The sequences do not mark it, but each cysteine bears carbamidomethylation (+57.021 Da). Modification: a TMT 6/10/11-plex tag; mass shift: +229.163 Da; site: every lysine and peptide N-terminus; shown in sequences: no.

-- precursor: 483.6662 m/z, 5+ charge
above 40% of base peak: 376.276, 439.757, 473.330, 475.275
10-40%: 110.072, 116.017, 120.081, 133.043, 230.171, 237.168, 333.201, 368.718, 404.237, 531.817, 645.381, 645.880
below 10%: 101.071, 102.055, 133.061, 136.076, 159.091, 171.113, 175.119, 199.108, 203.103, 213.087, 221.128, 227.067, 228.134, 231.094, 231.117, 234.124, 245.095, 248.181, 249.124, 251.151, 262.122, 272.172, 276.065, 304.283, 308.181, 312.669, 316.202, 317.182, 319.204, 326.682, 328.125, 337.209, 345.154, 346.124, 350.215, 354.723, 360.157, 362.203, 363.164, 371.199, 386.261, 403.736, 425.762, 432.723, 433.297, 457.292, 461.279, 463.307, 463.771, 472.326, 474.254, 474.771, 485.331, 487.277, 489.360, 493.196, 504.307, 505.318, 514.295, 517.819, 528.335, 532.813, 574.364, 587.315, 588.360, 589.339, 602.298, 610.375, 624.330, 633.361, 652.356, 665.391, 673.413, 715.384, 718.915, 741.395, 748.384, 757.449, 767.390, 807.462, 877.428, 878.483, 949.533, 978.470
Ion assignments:
b8^2 475.275
y2 473.330
b7^2 439.757
y1 376.276
Imm-F 120.081
b9^2 531.817
y2^2 237.168
b6^2 404.237
Imm-C(cam) 133.043
whole tag 230.171
b5^2 368.718
Imm-H 110.072
b4^2 333.201
b11^2 isotope 645.880
b11^2 645.381
b10^2 588.360
Imm-E 102.055
y4 748.384
y3 633.361
int TED 346.124
b3 528.335
int IN 228.134
int NFT-18 345.154
y5 877.428
b8 949.533
b12^2 718.915
int FT 249.124
b4 665.391
int FTED 493.196
int FT-28 221.128
int NFT 363.164
y6 978.470
Imm-Q 101.071
int DC 276.065
b6 807.462
y3^2 317.182
b2 457.292
Candidates, best first:
1) VQAHAAAALINFTEDCPK | secure
Elemental formula: C101[13C]8H174N26[15N]2O31S; Precursor mass error: +4.8 ppm; Intensity explained: 75%; Bonds covered: 16 of 17; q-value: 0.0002; Precursor neutral mass: 2413.295 Da

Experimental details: Sample source (organism): Rattus norvegicus. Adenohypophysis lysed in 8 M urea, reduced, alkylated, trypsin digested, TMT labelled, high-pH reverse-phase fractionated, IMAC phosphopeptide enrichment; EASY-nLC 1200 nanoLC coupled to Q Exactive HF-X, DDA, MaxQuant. Sample conditions: material: adenohypophysis; multiplexed conditions: negative control and GnRH (gonadorelin) treated. Cleaved with trypsin. Fragmentation = HCD.